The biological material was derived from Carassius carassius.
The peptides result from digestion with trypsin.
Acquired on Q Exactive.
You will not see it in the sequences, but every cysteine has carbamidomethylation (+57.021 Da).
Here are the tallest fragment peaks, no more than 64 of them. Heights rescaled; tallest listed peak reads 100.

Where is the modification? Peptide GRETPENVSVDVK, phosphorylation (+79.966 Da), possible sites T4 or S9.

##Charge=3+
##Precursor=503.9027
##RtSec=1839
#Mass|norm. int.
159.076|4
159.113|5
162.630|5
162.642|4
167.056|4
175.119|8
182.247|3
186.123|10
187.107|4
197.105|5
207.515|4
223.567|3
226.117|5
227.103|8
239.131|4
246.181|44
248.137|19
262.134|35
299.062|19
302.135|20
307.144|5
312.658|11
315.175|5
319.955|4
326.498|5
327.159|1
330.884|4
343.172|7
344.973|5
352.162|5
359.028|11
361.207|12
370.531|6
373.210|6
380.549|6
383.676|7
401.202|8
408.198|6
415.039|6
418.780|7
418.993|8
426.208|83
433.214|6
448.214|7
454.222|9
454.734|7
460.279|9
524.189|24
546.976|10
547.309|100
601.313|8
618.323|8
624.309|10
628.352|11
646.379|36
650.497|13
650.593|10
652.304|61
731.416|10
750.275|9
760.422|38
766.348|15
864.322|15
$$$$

A modification at T4 accounts for y5 at 547.309, y6 at 646.379 and y7 at 760.422, whereas one at S9 does not. The site of modification is T4; the peptide is GRET(+79.97)PENVSVDVK.

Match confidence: 99%
Annotation: internal VS-CO at 159.113, internal VS at 187.107, b2-NH3 at 197.105, internal PE at 227.103, y2 at 246.181, b5-H3PO4^2 at 262.134, internal SVD at 302.135, a3 at 315.175, b3 at 343.172, y3 at 361.207, b7-H3PO4^2 at 383.676, internal VSVD at 401.202, b4-H3PO4 at 426.208, b8-H3PO4^2 at 433.214, y4 at 460.279, b4 at 524.189, y5 at 547.309, y6 at 646.379, b6-H3PO4 at 652.304, b6 at 750.275, y7 at 760.422, b7-H3PO4 at 766.348, b7 at 864.322